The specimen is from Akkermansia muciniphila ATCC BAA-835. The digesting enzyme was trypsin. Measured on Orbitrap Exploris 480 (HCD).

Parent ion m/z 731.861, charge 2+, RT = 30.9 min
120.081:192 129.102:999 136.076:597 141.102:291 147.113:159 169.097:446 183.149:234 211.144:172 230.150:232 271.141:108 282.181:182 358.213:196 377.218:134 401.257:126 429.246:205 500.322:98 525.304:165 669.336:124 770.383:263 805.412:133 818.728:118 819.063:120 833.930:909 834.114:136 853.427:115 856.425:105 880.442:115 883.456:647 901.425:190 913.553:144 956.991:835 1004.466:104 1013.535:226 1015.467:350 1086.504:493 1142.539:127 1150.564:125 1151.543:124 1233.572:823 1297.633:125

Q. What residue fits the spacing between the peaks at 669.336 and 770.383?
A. A residue mass of 101.048, that of threonine (T), matches the observed gap of 101.047.

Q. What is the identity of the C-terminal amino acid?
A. Arginine, symbol R.

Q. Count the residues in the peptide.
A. Number of residues: 12.

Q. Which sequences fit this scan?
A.
* TKFANMTFEAFR	99%

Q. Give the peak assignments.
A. imm F at 120.081; b2 at 230.150; b3 at 377.218; y5 at 669.336; y6 at 770.383; y7 at 901.425; y8 at 1015.467; y9 at 1086.504; y10 at 1233.572
Likely interfering peptide: APIFVGGGVVFGPRPCDYSKK, 3+, precursor 732.06. Ions: y1 at 147.113; b2 at 169.097; b3 at 282.181; y4 at 525.304; y10 at 1150.564; y11 at 1297.633